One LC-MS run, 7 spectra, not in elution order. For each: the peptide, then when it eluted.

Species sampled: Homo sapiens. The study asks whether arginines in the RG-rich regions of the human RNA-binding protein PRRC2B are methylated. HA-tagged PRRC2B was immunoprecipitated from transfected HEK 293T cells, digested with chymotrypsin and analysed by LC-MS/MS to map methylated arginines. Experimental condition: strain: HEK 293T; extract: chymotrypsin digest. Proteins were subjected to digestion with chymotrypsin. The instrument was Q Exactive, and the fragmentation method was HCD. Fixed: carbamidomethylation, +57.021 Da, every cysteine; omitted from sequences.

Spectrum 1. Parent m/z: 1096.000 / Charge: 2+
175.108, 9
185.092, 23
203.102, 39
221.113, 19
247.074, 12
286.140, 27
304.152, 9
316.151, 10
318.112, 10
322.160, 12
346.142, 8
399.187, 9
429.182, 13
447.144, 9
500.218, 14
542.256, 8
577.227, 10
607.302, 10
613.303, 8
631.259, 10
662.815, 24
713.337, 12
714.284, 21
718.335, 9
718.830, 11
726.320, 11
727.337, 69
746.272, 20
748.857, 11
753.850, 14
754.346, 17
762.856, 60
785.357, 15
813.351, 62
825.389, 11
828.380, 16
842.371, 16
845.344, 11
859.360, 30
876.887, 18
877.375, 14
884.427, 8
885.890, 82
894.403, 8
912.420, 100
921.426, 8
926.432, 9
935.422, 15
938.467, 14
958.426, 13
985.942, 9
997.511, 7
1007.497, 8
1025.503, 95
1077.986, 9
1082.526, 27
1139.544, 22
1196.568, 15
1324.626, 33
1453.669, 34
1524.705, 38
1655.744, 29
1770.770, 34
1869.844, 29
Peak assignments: 221.11 -> y2+, 322.16 -> y3+, 185.09 -> b2+, 577.23 -> b5+, 714.28 -> b6+, 813.35 -> b7+, 912.42 -> b8+, 1025.50 -> b9+, 1082.53 -> b10+, 1139.54 -> b11+, 1196.57 -> b12+, 1324.63 -> b13+, 662.82 -> b13++, 1453.67 -> b14+, 727.34 -> b14++, 1524.71 -> b15+, 762.86 -> b15++, 1655.74 -> b16+, 828.38 -> b16++, 1770.77 -> b17+, 885.89 -> b17++, 1869.84 -> b18+, 935.42 -> b18++, 985.94 -> b19++, 203.10 -> y2-H2O+, 304.15 -> y3-H2O+, 894.40 -> b8-H2O+, 1007.50 -> b9-H2O+, 718.34 -> b14-H2O++, 718.83 -> b14-NH3++, 753.85 -> b15-H2O++, 754.35 -> b15-NH3++, 876.89 -> b17-H2O++, 877.38 -> b17-NH3++, 785.36 -> a7+, 884.43 -> a8+, 997.51 -> a9+, 247.07 -> int(MD), 316.15 -> int(DVT), 318.11 -> int(AMD), 346.14 -> int(MDV), 726.32 -> int(PNYDHV)
First choice: SPNYDHVVLGGGQEAMDVTTT (0.99)
Eluted at 41.9 min

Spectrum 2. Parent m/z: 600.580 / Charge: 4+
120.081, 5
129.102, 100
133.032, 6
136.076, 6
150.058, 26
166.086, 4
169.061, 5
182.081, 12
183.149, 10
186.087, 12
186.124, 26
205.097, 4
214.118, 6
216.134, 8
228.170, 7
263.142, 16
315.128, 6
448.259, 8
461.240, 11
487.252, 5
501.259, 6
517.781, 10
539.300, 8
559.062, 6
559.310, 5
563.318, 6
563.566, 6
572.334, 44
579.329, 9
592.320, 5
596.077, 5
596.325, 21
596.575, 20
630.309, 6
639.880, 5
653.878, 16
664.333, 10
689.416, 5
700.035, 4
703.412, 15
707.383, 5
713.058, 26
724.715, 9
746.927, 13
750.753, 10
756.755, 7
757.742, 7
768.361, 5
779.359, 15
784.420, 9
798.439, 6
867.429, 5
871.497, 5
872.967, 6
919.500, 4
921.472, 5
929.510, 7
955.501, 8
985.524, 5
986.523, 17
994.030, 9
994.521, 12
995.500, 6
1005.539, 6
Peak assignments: 150.06 -> y1+, 263.14 -> y2+, 448.26 -> y4+, 664.33 -> y6+, 779.36 -> y7+, 539.30 -> y15+++, 872.97 -> y16++, 929.51 -> y17++, 994.03 -> y18++, 724.72 -> y20+++, 757.74 -> y21+++, 228.17 -> b2+, 784.42 -> b7+, 653.88 -> b12++, 703.41 -> b13++, 746.93 -> b14++, 579.33 -> b16+++, 713.06 -> b20+++, 750.75 -> b21+++, 985.52 -> y18-NH3++, 596.08 -> p-H2O++++, 596.33 -> p-NH3++++, 315.13 -> int(GQE), 596.58 -> p-NH3++++ isotope
First choice: KVGQEIEVRPGIVSKDSEGKLM (0.99)
Eluted at 35.2 min

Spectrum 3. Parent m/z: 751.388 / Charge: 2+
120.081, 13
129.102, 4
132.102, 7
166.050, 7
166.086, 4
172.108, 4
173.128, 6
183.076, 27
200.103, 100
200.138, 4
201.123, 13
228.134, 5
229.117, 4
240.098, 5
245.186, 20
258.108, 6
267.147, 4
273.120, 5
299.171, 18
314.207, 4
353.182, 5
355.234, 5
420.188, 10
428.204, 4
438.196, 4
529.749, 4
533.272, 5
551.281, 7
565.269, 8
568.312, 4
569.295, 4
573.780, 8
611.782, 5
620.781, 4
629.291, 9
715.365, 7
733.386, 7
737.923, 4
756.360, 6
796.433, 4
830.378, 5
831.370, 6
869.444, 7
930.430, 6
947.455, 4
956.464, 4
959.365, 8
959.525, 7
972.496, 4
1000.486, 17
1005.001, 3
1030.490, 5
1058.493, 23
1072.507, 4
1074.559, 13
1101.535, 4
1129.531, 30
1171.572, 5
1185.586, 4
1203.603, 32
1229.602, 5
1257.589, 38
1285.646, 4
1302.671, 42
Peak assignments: 132.10 -> y1+, 245.19 -> y2+, 959.53 -> y8+, 1074.56 -> y9+, 1203.60 -> y10+, 1302.67 -> y11+, 200.10 -> b2+, 299.17 -> b3+, 756.36 -> b7+, 869.44 -> b8+, 1000.49 -> b9+, 1129.53 -> b10+, 565.27 -> b10++, 1257.59 -> b11+, 355.23 -> y3-H2O+, 1185.59 -> y10-H2O+, 1285.65 -> y11-NH3+, 183.08 -> b2-NH3+, 620.78 -> b11-NH3++, 172.11 -> a2+, 972.50 -> a9+, 1101.54 -> a10+, 1229.60 -> a11+, 200.14 -> int(QV-CO), 201.12 -> int(VE-CO), 228.13 -> int(QV), 229.12 -> int(VE), 240.10 -> int(EQ-H2O), 258.11 -> int(EQ)
First choice: AQVEDGRLMEQLL (0.99)
Eluted at 50.2 min

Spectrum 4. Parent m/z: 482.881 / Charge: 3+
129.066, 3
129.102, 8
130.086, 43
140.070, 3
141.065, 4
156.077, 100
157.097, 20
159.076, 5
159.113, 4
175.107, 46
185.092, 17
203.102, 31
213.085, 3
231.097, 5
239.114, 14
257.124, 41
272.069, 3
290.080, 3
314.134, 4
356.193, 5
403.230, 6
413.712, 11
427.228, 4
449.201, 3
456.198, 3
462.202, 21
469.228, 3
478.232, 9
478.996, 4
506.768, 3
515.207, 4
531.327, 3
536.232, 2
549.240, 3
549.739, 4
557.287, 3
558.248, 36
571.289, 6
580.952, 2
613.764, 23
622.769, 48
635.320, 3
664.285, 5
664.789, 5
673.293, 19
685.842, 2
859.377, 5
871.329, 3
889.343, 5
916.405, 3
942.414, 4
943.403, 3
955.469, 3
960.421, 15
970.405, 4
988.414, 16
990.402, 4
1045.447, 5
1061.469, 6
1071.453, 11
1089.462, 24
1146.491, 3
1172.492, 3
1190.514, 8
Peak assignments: 156.08 -> y1+, 257.12 -> y2+, 129.07 -> y2++, 356.19 -> y3+, 427.23 -> y4+, 413.71 -> y7++, 478.23 -> y8++, 558.25 -> y9++, 622.77 -> y10++, 673.29 -> y11++, 449.20 -> y11+++, 203.10 -> b2+, 1190.51 -> b10+, 239.11 -> y2-H2O+, 469.23 -> y8-H2O++, 549.24 -> y9-H2O++, 549.74 -> y9-NH3++, 613.76 -> y10-H2O++, 664.29 -> y11-H2O++, 185.09 -> b2-H2O+, 314.13 -> b3-H2O+, 1172.49 -> b10-H2O+, 175.11 -> a2+, 231.10 -> int(TE), 272.07 -> int(EC-H2O), 290.08 -> int(EC), 664.79 -> y11-H2O++ isotope
First choice: TTECENREAVTH (0.99)
Eluted at 18.5 min

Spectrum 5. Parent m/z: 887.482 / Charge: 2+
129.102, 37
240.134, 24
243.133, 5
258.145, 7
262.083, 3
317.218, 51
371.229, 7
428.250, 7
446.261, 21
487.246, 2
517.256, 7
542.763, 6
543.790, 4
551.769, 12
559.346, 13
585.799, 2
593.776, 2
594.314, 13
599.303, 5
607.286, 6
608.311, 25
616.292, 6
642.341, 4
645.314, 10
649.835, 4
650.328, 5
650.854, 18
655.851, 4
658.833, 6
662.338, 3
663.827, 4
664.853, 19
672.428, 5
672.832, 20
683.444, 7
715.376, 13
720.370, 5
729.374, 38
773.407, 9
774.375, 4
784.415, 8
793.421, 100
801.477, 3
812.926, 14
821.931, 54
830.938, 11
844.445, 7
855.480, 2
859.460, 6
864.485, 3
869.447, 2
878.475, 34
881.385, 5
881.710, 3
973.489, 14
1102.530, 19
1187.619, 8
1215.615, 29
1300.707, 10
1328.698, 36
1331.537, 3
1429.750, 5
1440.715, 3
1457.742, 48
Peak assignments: 317.22 -> y3+, 446.26 -> y4+, 559.35 -> y5+, 672.43 -> y6+, 801.48 -> y7+, 262.08 -> b2+, 517.26 -> b4+, 645.31 -> b6+, 773.41 -> b7+, 844.45 -> b8+, 973.49 -> b9+, 487.25 -> b9++, 1102.53 -> b10+, 551.77 -> b10++, 1215.62 -> b11+, 608.31 -> b11++, 1328.70 -> b12+, 664.85 -> b12++, 1457.74 -> b13+, 729.37 -> b13++, 793.42 -> b14++, 821.93 -> b15++, 428.25 -> y4-H2O+, 542.76 -> b10-H2O++, 599.30 -> b11-H2O++, 655.85 -> b12-H2O++, 1440.72 -> b13-NH3+, 720.37 -> b13-H2O++, 784.42 -> b14-H2O++, 812.93 -> b15-H2O++, 1187.62 -> a11+, 1300.71 -> a12+, 1429.75 -> a13+, 878.48 -> p-H2O++, 240.13 -> int(EK-H2O), 243.13 -> int(EI), 258.15 -> int(EK), 371.23 -> int(LEK)
First choice: CTVRGAKAEEILEKGL (0.99)
Eluted at 36.3 min

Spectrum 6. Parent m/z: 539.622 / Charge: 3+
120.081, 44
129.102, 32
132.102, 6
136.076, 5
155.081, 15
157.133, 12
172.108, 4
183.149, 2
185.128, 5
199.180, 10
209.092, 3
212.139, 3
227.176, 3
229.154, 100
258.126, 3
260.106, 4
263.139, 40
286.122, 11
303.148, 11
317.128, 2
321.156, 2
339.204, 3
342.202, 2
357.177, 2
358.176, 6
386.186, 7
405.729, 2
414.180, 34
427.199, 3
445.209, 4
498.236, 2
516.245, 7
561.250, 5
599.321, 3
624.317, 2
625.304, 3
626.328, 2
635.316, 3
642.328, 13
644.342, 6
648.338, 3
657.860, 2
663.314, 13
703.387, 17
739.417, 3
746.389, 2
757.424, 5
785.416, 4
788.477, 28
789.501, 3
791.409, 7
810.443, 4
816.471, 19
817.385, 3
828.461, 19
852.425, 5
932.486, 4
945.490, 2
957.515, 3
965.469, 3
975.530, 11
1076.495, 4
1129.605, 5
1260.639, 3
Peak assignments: 132.10 -> y1+, 229.15 -> y2+, 642.33 -> y6+, 185.13 -> b2+, 757.42 -> b7+, 828.46 -> b8+, 975.53 -> b9+, 1129.61 -> b11+, 1260.64 -> b12+, 339.20 -> y3-H2O+, 625.30 -> y6-NH3+, 739.42 -> b7-H2O+, 810.44 -> b8-H2O+, 405.73 -> b8-H2O++, 957.52 -> b9-H2O+, 157.13 -> a2+, 155.08 -> int(PG), 260.11 -> int(MQ), 286.12 -> int(PGM), 317.13 -> int(GMQ), 358.18 -> int(PPY), 414.18 -> int(PGMQ), 445.21 -> int(PPYS), 516.25 -> int(PPYSA), 663.31 -> int(PPYSAF), 120.08 -> immonium F, 136.08 -> immonium Y
First choice: ALKPPYSAFPGMQPL (0.99)
Eluted at 53.4 min

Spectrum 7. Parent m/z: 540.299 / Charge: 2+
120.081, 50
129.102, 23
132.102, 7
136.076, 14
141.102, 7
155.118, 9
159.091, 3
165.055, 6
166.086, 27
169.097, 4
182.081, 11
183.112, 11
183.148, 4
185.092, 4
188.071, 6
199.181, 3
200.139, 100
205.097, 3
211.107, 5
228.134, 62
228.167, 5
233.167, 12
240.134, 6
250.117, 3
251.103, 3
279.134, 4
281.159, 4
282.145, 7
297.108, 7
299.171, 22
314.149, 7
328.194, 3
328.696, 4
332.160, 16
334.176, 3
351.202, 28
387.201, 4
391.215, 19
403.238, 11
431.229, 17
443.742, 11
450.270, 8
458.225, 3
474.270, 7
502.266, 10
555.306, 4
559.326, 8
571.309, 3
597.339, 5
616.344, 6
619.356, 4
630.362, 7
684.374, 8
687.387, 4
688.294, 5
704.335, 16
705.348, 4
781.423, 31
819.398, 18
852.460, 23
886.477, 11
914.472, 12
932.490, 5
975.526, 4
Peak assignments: 166.09 -> y1+, 351.20 -> y3+, 450.27 -> y4+, 597.34 -> y5+, 684.37 -> y6+, 781.42 -> y7+, 391.22 -> y7++, 852.46 -> y8+, 228.13 -> b2+, 299.17 -> b3+, 205.10 -> y2-H2O+, 334.18 -> y3-NH3+, 474.27 -> y9-H2O++, 211.11 -> b2-NH3+, 281.16 -> b3-H2O+, 282.15 -> b3-NH3+, 200.14 -> a2+, 141.10 -> int(AP-CO), 169.10 -> int(AP), 185.09 -> int(PS), 314.15 -> int(PSF-H2O), 332.16 -> int(PSF), 431.23 -> int(PSFV), 559.33 -> int(PSFVK), 616.34 -> int(PSFVKG), 120.08 -> immonium F
First choice: NIAPSFVKGF (0.99)
Eluted at 47.3 min